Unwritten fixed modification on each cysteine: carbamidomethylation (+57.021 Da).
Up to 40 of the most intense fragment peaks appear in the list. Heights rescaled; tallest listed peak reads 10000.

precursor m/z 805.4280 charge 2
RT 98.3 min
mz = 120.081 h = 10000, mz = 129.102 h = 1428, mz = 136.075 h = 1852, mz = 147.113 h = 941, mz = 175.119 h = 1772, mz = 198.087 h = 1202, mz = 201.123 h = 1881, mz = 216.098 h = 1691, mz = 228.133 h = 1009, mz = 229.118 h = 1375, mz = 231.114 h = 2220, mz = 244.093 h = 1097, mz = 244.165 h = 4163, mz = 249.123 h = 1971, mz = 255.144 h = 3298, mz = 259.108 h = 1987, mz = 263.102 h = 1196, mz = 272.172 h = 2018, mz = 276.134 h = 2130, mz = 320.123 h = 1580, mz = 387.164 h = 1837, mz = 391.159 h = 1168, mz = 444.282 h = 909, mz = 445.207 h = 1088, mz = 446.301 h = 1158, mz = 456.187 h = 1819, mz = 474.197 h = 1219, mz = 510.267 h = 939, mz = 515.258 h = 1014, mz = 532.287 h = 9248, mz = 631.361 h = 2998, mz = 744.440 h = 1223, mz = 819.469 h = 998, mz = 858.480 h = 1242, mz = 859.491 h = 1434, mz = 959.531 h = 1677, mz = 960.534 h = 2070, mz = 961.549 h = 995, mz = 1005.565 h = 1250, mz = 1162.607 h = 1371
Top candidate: EFQSLSVFIDSIPK, probability 90%
Modifications: none | Share of listed intensity explained: 33%
Peak annotations:
mz = 120.081 h = 10000 id = immonium F, mz = 129.102 h = 1428 id = y1-H2O, mz = 136.075 h = 1852 id = unassigned, mz = 147.113 h = 941 id = y1, mz = 175.119 h = 1772 id = unassigned, mz = 198.087 h = 1202 id = unassigned, mz = 201.123 h = 1881 id = unassigned, mz = 216.098 h = 1691 id = unassigned, mz = 228.133 h = 1009 id = unassigned, mz = 229.118 h = 1375 id = unassigned, mz = 231.114 h = 2220 id = unassigned, mz = 244.093 h = 1097 id = unassigned, mz = 244.165 h = 4163 id = y2, mz = 249.123 h = 1971 id = a2, mz = 255.144 h = 3298 id = unassigned, mz = 259.108 h = 1987 id = b2-H2O, mz = 263.102 h = 1196 id = unassigned, mz = 272.172 h = 2018 id = unassigned, mz = 276.134 h = 2130 id = unassigned, mz = 320.123 h = 1580 id = unassigned, mz = 387.164 h = 1837 id = b3-H2O, mz = 391.159 h = 1168 id = unassigned, mz = 444.282 h = 909 id = y4, mz = 445.207 h = 1088 id = unassigned, mz = 446.301 h = 1158 id = unassigned, mz = 456.187 h = 1819 id = unassigned, mz = 474.197 h = 1219 id = b4-H2O, mz = 510.267 h = 939 id = unassigned, mz = 515.258 h = 1014 id = unassigned, mz = 532.287 h = 9248 id = unassigned, mz = 631.361 h = 2998 id = unassigned, mz = 744.440 h = 1223 id = unassigned, mz = 819.469 h = 998 id = y7, mz = 858.480 h = 1242 id = unassigned, mz = 859.491 h = 1434 id = unassigned, mz = 959.531 h = 1677 id = unassigned, mz = 960.534 h = 2070 id = unassigned, mz = 961.549 h = 995 id = unassigned, mz = 1005.565 h = 1250 id = y9, mz = 1162.607 h = 1371 id = unassigned

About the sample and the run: The sample derives from Ovis aries. Experimental condition: strain: hair sheep. Digestion protease: trypsin. Instrument used: Q Exactive Plus.